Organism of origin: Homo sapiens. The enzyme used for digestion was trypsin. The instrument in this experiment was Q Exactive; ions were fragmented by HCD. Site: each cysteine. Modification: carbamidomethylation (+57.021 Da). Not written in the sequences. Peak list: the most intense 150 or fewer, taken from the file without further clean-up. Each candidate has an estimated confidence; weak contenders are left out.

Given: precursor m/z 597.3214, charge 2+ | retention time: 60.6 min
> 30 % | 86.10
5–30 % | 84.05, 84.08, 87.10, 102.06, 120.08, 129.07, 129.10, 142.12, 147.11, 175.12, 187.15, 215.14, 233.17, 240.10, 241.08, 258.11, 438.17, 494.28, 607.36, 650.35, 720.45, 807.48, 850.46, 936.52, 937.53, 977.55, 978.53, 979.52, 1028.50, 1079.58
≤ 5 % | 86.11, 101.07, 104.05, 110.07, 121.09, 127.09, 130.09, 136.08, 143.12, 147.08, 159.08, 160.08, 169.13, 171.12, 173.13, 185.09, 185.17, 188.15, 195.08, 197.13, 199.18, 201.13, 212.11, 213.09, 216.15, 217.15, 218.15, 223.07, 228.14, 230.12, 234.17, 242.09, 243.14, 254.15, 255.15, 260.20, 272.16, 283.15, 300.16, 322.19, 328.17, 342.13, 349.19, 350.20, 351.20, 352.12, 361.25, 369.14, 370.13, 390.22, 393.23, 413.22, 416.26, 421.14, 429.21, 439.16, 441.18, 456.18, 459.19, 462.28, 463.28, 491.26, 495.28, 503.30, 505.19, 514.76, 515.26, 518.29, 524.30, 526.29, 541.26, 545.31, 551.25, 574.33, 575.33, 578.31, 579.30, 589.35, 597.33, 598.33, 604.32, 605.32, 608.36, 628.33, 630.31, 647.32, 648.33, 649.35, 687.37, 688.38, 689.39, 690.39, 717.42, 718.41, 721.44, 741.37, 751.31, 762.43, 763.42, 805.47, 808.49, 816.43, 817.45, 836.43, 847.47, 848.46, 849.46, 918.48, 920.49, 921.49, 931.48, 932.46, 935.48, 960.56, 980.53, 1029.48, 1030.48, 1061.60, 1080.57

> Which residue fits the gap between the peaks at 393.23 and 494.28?
Gap 101.05: threonine (T), residue mass 101.05.

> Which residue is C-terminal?
Arginine (R).

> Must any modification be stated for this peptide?
No reportable modification.

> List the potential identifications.
1) EQESLLTAFR [99%]

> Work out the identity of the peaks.
86.10  immonium L/I
187.15  LT-CO internal
607.36  y5
936.52  y8
240.10  b2-H2O
120.08  immonium F
494.28  y4
807.48  y7
102.06  a1
215.14  LT internal
87.10  immonium L/I M+1
84.05  immonium E-H2O
175.12  y1
720.45  y6
937.53  y8 M+1
241.08  b2-NH3
258.11  b2
188.15  LT-CO internal M+1
393.23  y3
608.36  y5 M+1
808.49  y7 M+1
369.14  b3-H2O
101.07  immonium Q
197.13  LT-H2O internal
216.15  LT internal M+1
230.12  a2
201.13  SL internal
456.18  b4-H2O
322.19  y2
121.09  immonium F M+1
173.13  SL-CO internal
370.13  b3-NH3
589.35  y5-H2O
242.09  b2-NH3 M+1